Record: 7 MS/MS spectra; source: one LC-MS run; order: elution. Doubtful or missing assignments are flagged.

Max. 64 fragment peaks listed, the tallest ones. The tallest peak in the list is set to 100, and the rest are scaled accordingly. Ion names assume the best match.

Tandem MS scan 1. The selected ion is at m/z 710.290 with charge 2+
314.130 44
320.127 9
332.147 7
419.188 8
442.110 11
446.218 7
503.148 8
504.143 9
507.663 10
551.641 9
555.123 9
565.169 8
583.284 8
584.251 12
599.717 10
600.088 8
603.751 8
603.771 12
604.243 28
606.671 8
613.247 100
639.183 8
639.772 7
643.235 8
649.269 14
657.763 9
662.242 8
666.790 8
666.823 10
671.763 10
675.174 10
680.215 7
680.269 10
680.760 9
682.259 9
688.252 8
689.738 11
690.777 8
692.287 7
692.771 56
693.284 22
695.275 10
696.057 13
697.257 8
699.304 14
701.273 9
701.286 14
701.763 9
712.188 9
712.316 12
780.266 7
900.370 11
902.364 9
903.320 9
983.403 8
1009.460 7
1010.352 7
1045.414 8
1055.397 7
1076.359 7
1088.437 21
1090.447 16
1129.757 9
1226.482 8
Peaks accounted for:
- 1088.44: y10
- 701.29: p-H2O^2
- 900.37: y8
- 983.40: y9-H2O
- 583.28: y5
- 332.15: b3
Candidate sequences:
* GHHSTSDDSSAYR, 0.65

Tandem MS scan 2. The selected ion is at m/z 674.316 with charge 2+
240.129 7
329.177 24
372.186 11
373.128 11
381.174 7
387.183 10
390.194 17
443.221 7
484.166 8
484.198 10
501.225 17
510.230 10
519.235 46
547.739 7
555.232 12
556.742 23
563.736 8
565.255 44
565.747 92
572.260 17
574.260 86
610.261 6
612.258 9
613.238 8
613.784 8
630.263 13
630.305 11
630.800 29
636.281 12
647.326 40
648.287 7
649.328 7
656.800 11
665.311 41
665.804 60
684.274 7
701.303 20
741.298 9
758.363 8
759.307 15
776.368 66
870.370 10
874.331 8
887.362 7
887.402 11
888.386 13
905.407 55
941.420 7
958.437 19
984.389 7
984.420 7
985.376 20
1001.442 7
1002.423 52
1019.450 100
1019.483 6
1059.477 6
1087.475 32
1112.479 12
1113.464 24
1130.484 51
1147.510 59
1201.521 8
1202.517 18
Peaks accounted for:
- 1019.45: y8
- 565.75: y9-NH3^2
- 574.26: y9^2
- 776.37: y6
- 665.80: p-NH3^2
- 1147.51: y9
- 905.41: y7
- 1002.42: y8-NH3
- 1130.48: y9-NH3
- 519.24: y4
- 565.26: y9-H2O^2
- 665.31: p-H2O^2
- 647.33: y5
- 1087.48: b9
- 630.80: y10^2
- 329.18: b3
- 701.30: b6
- 958.44: b8
- 501.23: y4-H2O
- 390.19: y3
- 572.26: b5
- 888.39: y7-NH3
- 555.23: b5-NH3
- 887.40: y7-H2O
- 630.31: y5-NH3
- 373.13: NEE internal
- 372.19: y3-H2O
- 510.23: y8^2
- 387.18: EEK internal
- 758.36: y6-H2O
- 1201.52: b10
- 684.27: b6-NH3
- 443.22: b4
- 1001.44: y8-H2O
- 1059.48: a9
Candidate sequences:
* SLQNEEKEENK, 0.99

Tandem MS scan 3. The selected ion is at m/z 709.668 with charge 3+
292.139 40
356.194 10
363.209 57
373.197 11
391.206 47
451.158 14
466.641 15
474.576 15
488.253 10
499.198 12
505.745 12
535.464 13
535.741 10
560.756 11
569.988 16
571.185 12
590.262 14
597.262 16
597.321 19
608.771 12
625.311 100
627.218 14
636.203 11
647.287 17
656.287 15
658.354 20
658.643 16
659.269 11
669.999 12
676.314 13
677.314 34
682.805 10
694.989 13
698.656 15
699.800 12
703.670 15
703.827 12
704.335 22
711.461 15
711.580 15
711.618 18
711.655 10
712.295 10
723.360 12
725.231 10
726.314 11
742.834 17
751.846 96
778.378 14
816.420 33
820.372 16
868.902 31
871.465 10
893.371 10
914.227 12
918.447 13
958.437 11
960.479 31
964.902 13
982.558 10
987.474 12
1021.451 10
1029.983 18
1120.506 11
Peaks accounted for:
- 625.31: b6
- 751.85: y14^2
- 363.21: a4
- 391.21: b4
- 292.14: b3
- 677.31: y19^3
- 816.42: y7
- 868.90: y16^2
- 960.48: y9
- 658.35: y5
- 597.32: a6
- 742.83: y14-H2O^2
- 647.29: b13-H2O^2
- 820.37: y15^2
- 656.29: b13^2
- 703.67: p-H2O^3
- 918.45: y17^2
- 699.80: b14^2
- 726.31: b15-H2O^2
- 560.76: y10^2
- 373.20: b4-H2O
- 1120.51: y10
- 488.25: b5
Candidate sequences:
* PGHVPHPPSTC(+57.02)GSSALQNQR, 0.90

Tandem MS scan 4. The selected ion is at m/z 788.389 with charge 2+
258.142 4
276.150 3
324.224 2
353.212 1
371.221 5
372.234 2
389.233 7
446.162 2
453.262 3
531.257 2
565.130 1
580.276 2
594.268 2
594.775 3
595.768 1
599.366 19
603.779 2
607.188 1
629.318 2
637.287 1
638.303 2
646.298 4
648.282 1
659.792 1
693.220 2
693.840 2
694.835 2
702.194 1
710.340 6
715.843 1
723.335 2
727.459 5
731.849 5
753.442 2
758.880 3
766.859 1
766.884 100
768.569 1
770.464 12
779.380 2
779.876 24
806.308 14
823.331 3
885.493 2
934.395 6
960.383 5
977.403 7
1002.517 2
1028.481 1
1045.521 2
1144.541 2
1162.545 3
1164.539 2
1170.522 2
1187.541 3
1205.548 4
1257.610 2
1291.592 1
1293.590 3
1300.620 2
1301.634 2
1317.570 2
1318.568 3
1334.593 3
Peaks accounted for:
- 779.88: p-NH3^2
- 599.37: y5
- 806.31: b6
- 770.46: y6
- 977.40: b7
- 389.23: y3
- 371.22: b3
- 731.85: y11^2
- 960.38: b7-NH3
- 258.14: y2-H2O
- 1205.55: y9
- 453.26: PLLE internal
- 1334.59: y10
- 276.15: y2
- 594.78: y9-NH3^2
- 1187.54: b9
- 324.22: PLL internal
- 594.27: b9^2
- 885.49: y7
- 723.34: y11-NH3^2
- 1045.52: y8
- 531.26: b4
- 779.38: p-H2O^2
- 1317.57: y10-NH3
- 1301.63: b10 isotope
- 1170.52: b9-NH3
- 753.44: y6-NH3
- 1300.62: b10
- 353.21: b3-H2O
- 607.19: C(+57.02)C(+57.02)DK(+43.01) internal
- 565.13: EC(+57.02)C(+57.02)D internal
- 1028.48: y8-NH3
Candidate sequences:
* LKEC(+57.02)C(+57.02)DK(+43.01)PLLEK, 0.90

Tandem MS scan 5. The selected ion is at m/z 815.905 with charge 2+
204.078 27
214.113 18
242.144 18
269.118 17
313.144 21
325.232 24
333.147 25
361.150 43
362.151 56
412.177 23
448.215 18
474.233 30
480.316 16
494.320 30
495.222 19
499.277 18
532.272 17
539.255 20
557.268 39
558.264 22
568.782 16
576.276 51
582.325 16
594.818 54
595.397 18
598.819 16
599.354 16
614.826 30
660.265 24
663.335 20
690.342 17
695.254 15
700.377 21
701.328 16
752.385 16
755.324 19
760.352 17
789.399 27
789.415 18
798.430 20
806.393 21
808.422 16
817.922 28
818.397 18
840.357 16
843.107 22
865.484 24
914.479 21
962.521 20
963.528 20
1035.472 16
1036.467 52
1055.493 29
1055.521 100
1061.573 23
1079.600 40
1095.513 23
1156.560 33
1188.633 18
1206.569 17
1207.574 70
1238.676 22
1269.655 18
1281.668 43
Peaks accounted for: no ion series assigned
Candidate sequences: no confident match

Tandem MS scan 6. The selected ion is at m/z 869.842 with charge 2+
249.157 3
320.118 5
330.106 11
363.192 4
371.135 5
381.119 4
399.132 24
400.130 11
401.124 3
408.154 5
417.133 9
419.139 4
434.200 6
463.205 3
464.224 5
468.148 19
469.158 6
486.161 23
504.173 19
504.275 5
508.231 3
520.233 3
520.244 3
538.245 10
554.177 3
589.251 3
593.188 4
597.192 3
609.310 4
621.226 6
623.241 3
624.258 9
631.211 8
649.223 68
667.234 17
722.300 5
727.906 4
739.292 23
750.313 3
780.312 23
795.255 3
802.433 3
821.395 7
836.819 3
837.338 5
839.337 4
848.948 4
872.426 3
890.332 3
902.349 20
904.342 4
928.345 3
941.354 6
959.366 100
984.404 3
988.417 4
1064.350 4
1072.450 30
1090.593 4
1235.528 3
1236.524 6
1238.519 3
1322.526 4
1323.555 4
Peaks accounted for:
- 959.37: y8
- 649.22: b6-H2O
- 1072.45: y9
- 399.13: b4-H2O
- 780.31: b7
- 486.16: b5-H2O
- 739.29: y6
- 902.35: y7
- 504.17: b5
- 667.23: b6
- 330.11: b3
- 624.26: y5
- 417.13: b4
- 941.35: y8-H2O
- 837.34: b8
- 464.22: y4
- 1322.53: y11
- 363.19: y3
- 1235.53: y10
Candidate sequences:
* C(+39.99)VSSSYLGYDC(+57.02)TTDK, 0.70

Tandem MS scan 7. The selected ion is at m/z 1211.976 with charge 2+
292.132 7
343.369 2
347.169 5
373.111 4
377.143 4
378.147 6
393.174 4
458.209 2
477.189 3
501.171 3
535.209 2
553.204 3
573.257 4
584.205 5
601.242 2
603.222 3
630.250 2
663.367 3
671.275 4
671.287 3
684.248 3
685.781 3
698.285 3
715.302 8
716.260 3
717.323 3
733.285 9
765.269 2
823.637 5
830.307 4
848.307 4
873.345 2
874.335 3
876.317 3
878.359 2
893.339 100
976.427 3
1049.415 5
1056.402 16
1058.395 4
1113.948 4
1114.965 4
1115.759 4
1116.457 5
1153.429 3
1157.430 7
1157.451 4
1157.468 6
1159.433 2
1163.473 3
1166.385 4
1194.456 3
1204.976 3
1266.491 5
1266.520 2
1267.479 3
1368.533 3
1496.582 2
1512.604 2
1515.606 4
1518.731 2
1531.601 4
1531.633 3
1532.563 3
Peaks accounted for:
- 893.34: y7
- 1056.40: y8
- 733.29: b6
- 715.30: PNEC(+57.02)TL internal
- 292.13: y2
- 1157.47: y9
- 1515.61: y12-NH3
- 573.26: b5
- 393.17: y3
- 377.14: b3
- 716.26: b6-NH3
- 1532.56: y12
- 876.32: y7-NH3
- 501.17: PNEC(+57.02) internal
- 1153.43: b10
- 874.34: b8-NH3
- 553.20: y4
- 1512.60: b13-H2O
- 535.21: y4-H2O
- 873.35: b8-H2O
- 630.25: PVC(+57.02)GTD internal
- 1266.52: b11
Candidate sequences:
* DFNPVC(+57.02)GTDM(+15.99)ITYPNEC(+57.02)TLC(+57.02), 0.99

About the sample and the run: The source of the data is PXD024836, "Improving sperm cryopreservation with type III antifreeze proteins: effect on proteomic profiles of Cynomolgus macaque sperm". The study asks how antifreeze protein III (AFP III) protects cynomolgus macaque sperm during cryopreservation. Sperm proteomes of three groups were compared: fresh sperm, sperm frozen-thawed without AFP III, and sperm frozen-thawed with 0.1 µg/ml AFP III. Sample conditions: organism: Macaca fascicularis; material: sperm. The enzyme used for digestion was trypsin. The measurements were made on timsTOF Pro.